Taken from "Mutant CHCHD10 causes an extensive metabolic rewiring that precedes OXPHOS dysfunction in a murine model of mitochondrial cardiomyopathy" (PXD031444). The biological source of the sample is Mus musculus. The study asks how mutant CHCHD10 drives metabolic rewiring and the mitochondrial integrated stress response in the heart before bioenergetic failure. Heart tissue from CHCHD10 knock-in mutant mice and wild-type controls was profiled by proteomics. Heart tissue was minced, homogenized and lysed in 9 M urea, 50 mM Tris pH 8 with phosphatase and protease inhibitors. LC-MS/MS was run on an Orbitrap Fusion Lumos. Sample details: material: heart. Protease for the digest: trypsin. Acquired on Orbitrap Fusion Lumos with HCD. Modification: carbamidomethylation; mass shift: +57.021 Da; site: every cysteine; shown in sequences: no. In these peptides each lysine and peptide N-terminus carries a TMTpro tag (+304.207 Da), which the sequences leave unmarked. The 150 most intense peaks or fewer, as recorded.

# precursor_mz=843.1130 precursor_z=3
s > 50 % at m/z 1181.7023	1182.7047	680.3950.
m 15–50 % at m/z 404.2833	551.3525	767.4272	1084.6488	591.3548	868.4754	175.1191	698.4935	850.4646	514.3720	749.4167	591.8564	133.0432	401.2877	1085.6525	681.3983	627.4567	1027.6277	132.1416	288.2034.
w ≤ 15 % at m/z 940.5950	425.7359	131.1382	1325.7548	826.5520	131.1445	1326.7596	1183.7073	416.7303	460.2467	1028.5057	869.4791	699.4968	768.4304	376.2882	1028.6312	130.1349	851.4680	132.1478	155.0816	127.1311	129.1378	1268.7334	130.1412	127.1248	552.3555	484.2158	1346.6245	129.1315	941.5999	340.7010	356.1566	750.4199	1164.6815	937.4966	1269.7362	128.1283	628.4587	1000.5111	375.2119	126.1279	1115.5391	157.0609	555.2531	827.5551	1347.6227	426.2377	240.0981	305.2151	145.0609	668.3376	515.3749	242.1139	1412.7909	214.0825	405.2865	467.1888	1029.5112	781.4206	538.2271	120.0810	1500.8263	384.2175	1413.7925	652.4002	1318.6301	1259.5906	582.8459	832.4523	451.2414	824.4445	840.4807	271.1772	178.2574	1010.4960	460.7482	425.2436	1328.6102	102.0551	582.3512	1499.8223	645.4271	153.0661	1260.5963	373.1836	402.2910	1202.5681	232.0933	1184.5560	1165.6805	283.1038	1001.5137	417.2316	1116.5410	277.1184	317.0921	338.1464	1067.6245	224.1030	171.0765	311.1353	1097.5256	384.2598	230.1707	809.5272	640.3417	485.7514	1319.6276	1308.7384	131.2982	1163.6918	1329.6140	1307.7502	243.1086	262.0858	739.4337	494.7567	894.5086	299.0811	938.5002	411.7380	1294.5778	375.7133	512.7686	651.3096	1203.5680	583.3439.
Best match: VFESTCSSGSPGSNQALLLLR
Assignment confidence: 0.99
Modifications: only the fixed ones | Elemental formula: C102[13C]7H180N28[15N]2O36S | Matched intensity: 87% | Backbone bonds with an ion: 20 of 20 | From protein: Leucine-rich PPR motif-containing protein, mitochondrial (Lrpprc, Q6PB66) | Protein positions: 107-127 | Precursor neutral mass: 2526.317 Da | Residues the ladder does not order: none
Peak identities: 1181.7023 = y11, 1182.7047 = y11 isotope, 680.3950 = b3, 404.2833 = b1, 551.3525 = b2, 767.4272 = b4, 1084.6488 = y10, 591.3548 = y11^2, 868.4754 = b5, 175.1191 = y1, 698.4935 = y6, 850.4646 = b5-18, 514.3720 = y4, 749.4167 = b4-18, 591.8564 = y11^2 isotope, 133.0432 = Imm-C(cam), 401.2877 = y3, 1085.6525 = y10 isotope, 681.3983 = b3 isotope, 627.4567 = y5, 1027.6277 = y9, 132.1416 = reporter ion, 288.2034 = y2, 940.5950 = y8, 131.1382 = reporter ion, 1325.7548 = y13, 826.5520 = y7, 131.1445 = reporter ion, 1326.7596 = y13 isotope, 1183.7073 = y11 2nd isotope, 1028.5057 = b6, 869.4791 = b5 isotope, 699.4968 = y6 isotope, 768.4304 = b4 isotope, 376.2882 = a1, 1028.6312 = y9 isotope, 130.1349 = reporter ion, 851.4680 = b5-18 isotope, 132.1478 = reporter ion, 155.0816 = PG internal, 127.1311 = reporter ion, 129.1378 = reporter ion, 1268.7334 = y12, 130.1412 = reporter ion, 127.1248 = reporter ion, 552.3555 = b2 isotope, 484.2158 = PGSNQ internal, 1346.6245 = b10, 129.1315 = reporter ion, 941.5999 = y8 isotope, 356.1566 = PGSN internal, 750.4199 = b4-18 isotope, 1164.6815 = y11-17, 1269.7362 = y12 isotope, 128.1283 = reporter ion, 628.4587 = y5 isotope, 1000.5111 = a6, 126.1279 = reporter ion, 1115.5391 = b7, 555.2531 = PGSNQA internal, 827.5551 = y7 isotope, 1347.6227 = b10 isotope, 305.2151 = whole tag, 145.0609 = SG internal, 515.3749 = y4 isotope, 242.1139 = GSP internal, 1412.7909 = y14, 214.0825 = SSG-18 internal, 405.2865 = b1 isotope, 1029.5112 = b6 isotope, 120.0810 = Imm-F, 1500.8263 = y15 isotope, 1413.7925 = y14 isotope, 652.4002 = a3, 1318.6301 = a10, 1259.5906 = b9, 582.8459 = y11-17^2, 840.4807 = a5, 271.1772 = y2-17, 1010.4960 = b6-18, 1328.6102 = b10-18, 102.0551 = Imm-E, 582.3512 = y11-18^2, 1499.8223 = y15, 1260.5963 = b9 isotope, 402.2910 = y3 isotope, 1202.5681 = b8, 232.0933 = SSG internal, 1184.5560 = b8-18, 1165.6805 = y11-17 isotope, 1001.5137 = a6 isotope, 1116.5410 = b7 isotope, 277.1184 = FE internal, 1067.6245 = y10-17, 224.1030 = GSP-18 internal, 1097.5256 = b7-18, 384.2598 = y3-17, 809.5272 = y7-17, 1319.6276 = a10 isotope, 1308.7384 = y13-17, 1163.6918 = y11-18, 1329.6140 = b10-18 isotope, 1307.7502 = y13-18, 243.1086 = NQ internal, 262.0858 = TC internal, 739.4337 = a4, 1203.5680 = b8 isotope, 583.3439 = y11-17^2 isotope